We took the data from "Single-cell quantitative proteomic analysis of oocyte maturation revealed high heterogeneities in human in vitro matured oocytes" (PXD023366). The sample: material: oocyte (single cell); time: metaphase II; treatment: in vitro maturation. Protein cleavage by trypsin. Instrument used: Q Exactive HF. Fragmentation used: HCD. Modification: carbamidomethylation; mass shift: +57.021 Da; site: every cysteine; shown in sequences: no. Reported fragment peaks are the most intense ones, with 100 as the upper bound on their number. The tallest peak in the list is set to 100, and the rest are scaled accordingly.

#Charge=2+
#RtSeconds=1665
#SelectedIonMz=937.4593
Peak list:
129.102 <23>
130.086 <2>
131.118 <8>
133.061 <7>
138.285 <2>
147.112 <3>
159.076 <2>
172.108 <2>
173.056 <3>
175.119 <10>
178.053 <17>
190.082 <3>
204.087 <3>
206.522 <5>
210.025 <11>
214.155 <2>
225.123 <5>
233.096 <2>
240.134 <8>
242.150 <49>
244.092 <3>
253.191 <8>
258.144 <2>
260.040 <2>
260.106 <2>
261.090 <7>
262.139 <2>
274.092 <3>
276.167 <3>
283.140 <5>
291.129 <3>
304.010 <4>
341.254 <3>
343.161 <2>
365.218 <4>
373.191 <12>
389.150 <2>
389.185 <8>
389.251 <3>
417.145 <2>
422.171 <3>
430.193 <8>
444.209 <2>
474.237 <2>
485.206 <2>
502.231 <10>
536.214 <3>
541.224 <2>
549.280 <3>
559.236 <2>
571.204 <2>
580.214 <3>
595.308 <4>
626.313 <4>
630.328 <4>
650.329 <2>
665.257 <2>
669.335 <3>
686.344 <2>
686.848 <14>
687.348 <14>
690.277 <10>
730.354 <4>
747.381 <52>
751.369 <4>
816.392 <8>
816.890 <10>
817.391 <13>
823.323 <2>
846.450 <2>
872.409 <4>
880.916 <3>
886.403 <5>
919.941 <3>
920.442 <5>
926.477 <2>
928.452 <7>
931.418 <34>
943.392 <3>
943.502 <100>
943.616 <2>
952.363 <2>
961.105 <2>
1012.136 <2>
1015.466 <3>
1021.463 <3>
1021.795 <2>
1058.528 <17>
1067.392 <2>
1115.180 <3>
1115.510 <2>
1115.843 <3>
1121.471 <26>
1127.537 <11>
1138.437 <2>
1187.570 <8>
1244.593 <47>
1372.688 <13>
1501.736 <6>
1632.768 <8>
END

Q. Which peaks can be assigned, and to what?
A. {"y1": 175.119, "y2": 276.167, "y3": 389.251, "y4": 549.280, "y5": 650.329, "y6": 747.381, "y7": 846.450, "y8": 943.502, "y9": 1058.528, "y10": 1187.570, "y11": 1244.593, "y12": 1372.688, "y12^2+": 686.848, "y13": 1501.736, "y13^2+": 751.369, "y14": 1632.768, "y14^2+": 816.890, "y15^2+": 880.916, "b2": 242.150, "b3": 373.191, "b4": 502.231, "b5": 630.328, "b6": 687.348, "b7": 816.392, "b8": 931.418, "b10": 1127.537, "y6-NH3": 730.354, "y8-NH3": 926.477, "y15-NH3^2+": 872.409, "b2-NH3": 225.123, "b4-NH3": 485.206, "b6-H2O": 669.335, "a2": 214.155, "a4": 474.237, "precursor-H2O^2+": 928.452, "internal ME-CO": 233.096, "internal EK-H2O": 240.134, "internal EK": 258.144, "internal QM": 260.106, "internal ME": 261.090, "internal QME": 389.150, "internal MEK": 389.185, "internal KGED": 430.193, "internal EKGE": 444.209, "y14^2+ M+1": 817.391}

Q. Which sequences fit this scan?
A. LQMEKGEDPVPTCLTR
Confidence in the match: very high, 99%

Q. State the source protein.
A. NACHT, LRR and PYD domains-containing protein 2 (NLRP2, Q9NX02), residues 410 to 425; it is shared, with other genes numbering 1.

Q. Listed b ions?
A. b2, b3, b4, b5, b6, b7, b8 and b10.

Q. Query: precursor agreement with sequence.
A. Calculation gives m/z 937.4610, hence an error of -1.8 ppm.

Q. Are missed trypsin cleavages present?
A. 1 in total, after K5.